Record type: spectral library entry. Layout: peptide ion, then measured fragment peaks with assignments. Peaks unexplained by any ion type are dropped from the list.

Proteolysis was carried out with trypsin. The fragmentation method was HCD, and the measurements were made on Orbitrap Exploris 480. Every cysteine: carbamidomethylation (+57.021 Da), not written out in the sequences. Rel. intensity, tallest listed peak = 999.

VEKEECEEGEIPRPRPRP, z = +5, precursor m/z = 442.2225
133.0428 / 376 = imm(C(cam))
201.1230 / 425 = a2
229.1181 / 137 = b2
330.2097 / 728 = y8 3+
369.1761 / 195 = int EKE-H2O
387.1868 / 139 = int EKE
392.2307 / 869 = y10 3+
429.7554 / 545 = y7-NH3 2+
435.2451 / 635 = y11 3+
438.2684 / 332 = y7 2+
478.2593 / 412 = y12 3+
486.2970 / 188 = y8-NH3 2+
494.8117 / 324 = y8 2+
531.6030 / 768 = y13 3+
559.3340 / 95 = y9 2+
574.6171 / 556 = y14 3+
579.3302 / 477 = y10-NH3 2+
587.8428 / 822 = y10 2+
617.6309 / 999 = y15 3+
643.8534 / 312 = y11-NH3 2+
652.3642 / 538 = y11 2+
708.3765 / 184 = y12-NH3 2+
716.8867 / 318 = y12 2+
796.9019 / 303 = y13 2+
Certainty: 99%